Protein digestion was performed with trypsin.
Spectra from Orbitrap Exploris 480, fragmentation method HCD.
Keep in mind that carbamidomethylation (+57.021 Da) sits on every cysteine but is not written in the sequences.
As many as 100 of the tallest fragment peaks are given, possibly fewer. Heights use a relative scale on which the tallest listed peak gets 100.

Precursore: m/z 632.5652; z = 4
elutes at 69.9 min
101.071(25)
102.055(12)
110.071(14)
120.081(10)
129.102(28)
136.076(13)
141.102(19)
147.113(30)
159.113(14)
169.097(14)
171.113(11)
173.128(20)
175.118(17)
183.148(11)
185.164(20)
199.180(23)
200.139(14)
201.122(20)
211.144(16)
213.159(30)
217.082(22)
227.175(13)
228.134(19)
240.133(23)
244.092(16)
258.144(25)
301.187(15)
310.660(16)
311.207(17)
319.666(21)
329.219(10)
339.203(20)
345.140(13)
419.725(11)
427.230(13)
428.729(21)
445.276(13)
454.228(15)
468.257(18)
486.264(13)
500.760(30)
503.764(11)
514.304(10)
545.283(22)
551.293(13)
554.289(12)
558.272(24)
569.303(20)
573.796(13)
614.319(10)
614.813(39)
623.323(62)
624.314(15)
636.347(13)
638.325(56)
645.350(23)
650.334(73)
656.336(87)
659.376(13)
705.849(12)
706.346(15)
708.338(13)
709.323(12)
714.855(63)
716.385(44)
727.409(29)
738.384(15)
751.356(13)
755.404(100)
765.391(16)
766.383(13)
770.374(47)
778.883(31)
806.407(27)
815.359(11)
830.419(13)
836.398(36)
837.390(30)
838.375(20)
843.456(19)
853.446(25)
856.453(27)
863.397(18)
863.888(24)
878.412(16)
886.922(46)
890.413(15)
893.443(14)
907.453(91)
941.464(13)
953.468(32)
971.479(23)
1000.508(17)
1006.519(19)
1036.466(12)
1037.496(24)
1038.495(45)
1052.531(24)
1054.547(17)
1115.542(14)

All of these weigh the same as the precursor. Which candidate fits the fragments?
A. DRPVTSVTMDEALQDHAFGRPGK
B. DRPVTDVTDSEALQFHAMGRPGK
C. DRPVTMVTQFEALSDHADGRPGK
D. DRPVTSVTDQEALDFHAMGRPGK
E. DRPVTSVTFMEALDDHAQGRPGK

Answer: D
Counting the matched b and y ions gives 12 for A, 11 for B, 5 for C, 24 for D and 11 for E.

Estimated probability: 99%
Peak assignments: 755.404 (b7) | 656.336 (b6) | 650.334 (y12++) | 714.855 (y13++) | 638.325 (b6-H2O) | 770.374 (y14-NH3++) | 886.922 (y16++) | 716.385 (y7) | 614.813 (y11++) | 836.398 (y15++) | 953.468 (b9-H2O) | 778.883 (y14++) | 500.760 (y9++) | 147.113 (y1) | 727.409 (a7) | 129.102 (y1-H2O) | 856.453 (b8) | 101.071 (immonium Q) | 853.446 (y8) | 558.272 (y10++) | 645.350 (y6) | 971.479 (b9) | 217.082 (internal TD) | 319.666 (b6-H2O++) | 428.729 (b8++) | 173.128 (internal VT-CO) | 569.303 (b5) | 201.122 (internal VT) | 468.257 (b4) | 1000.508 (y9) | 878.412 (y16-NH3++) | 244.092 (internal DQ) | 738.384 (b7-NH3) | 706.346 (y13-NH3++) | 301.187 (y3) | 110.071 (immonium H) | 1115.542 (y10) | 551.293 (b5-H2O) | 427.230 (y8++) | 345.140 (internal TDQ) | 705.849 (y13-H2O++) | 102.055 (immonium E) | 419.725 (b8-H2O++) | 514.304 (y5) | 120.081 (immonium F)
Probably co-isolated: VGTVTM[Oxidation]DVAGAVK (2+), giving 258.144 (b3) | 445.276 (y5) | 659.376 (y7) | 806.407 (y8) | 907.453 (y9) | 1006.519 (y10)